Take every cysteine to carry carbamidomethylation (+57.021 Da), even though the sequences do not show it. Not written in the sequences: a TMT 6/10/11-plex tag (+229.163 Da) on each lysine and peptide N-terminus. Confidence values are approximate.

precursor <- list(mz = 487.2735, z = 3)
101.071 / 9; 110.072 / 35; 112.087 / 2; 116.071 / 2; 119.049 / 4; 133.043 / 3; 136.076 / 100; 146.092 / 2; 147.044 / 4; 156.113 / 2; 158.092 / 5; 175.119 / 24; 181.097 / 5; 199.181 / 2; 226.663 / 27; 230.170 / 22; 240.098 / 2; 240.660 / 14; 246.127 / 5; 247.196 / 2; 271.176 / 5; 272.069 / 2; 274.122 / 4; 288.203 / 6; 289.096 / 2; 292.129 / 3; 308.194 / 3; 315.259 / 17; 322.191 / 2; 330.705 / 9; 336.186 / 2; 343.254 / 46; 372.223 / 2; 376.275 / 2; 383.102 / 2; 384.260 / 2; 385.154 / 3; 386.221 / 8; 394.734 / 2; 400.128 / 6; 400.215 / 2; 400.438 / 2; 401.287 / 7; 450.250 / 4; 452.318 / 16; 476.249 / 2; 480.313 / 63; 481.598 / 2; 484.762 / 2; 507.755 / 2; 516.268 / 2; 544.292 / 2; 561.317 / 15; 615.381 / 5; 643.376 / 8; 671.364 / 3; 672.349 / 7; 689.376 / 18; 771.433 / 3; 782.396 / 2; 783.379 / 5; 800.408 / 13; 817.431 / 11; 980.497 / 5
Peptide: LHYQQCLLR
ID confidence: 99%
Alternatives: -
Chemical formula: C62[13C]4H107N18[15N]O16S; Error: +1.2 ppm; Cleavages seen: 8 of 8; Precursor neutral mass: 1458.799 Da; Order not shown by the fragments: none
Assignments:
* 136.076 = Y immonium
* 480.313 = b2
* 343.254 = b1
* 110.072 = H immonium
* 175.119 = y1
* 230.170 = cleaved tag
* 689.376 = y5
* 315.259 = a1
* 452.318 = a2
* 561.317 = y4
* 240.660 = b2++
* 800.408 = y6-NH3
* 817.431 = y6
* 101.071 = Q immonium
* 386.221 = b4++
* 643.376 = b3
* 401.287 = y3
* 672.349 = y5-NH3
* 288.203 = y2
* 980.497 = y7
* 615.381 = a3
* 158.092 = y1-NH3
* 271.176 = y2-NH3
* 246.127 = int(CL-CO)
* 450.250 = b5++
* 274.122 = int(CL)
* 771.433 = b4
* 133.043 = C(cam) immonium
* 292.129 = int(YQ)
* 322.191 = b3++
* 481.598 = parent-NH3+++
* 544.292 = y4-NH3
* 289.096 = int(QC)
* 112.087 = R-NH3 immonium
* 384.260 = y3-NH3

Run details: This sample is of Rattus norvegicus origin. The digest was prepared with trypsin. Spectra were acquired by HCD fragmentation; the instrument was Q Exactive.